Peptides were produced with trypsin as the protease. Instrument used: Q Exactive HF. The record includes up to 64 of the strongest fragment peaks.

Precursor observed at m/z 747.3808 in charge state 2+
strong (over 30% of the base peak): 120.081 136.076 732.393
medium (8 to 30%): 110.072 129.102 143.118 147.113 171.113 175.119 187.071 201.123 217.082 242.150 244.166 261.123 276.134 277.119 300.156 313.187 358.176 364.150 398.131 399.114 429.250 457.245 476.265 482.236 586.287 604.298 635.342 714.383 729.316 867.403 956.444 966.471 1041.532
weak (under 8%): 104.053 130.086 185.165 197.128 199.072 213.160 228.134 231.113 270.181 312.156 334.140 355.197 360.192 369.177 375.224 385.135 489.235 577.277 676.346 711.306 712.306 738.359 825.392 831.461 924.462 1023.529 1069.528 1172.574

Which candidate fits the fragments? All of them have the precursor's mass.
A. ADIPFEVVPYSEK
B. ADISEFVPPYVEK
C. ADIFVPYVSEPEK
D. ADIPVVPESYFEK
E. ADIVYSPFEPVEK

Pick B, ADISEFVPPYVEK. b and y ions matched: 3 for A, 7 for B, 3 for C, 4 for D and 4 for E.

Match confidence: secure, 99%
Matched peaks: 732.393: y6+, 120.081: imm(F), 136.076: imm(Y), 457.245: internal VPPY, 358.176: internal PPY, 635.342: y5+, 586.287: internal PPYVE, 364.150: internal SEF, 147.113: y1+, 187.071: b2+, 714.383: y6-H2O+, 300.156: b3+, 129.102: y1-H2O+, 375.224: y3+, 831.461: y7+, 489.235: internal PYVE, 130.086: y1-NH3+, 369.177: b4-H2O+, 360.192: internal PYV
Probably co-isolated: QDGDLVEFDAMVR/2 at m/z 747.85, with 175.119: y1+, 476.265: y4+, 738.359: y6+, 867.403: y7+, 966.471: y8+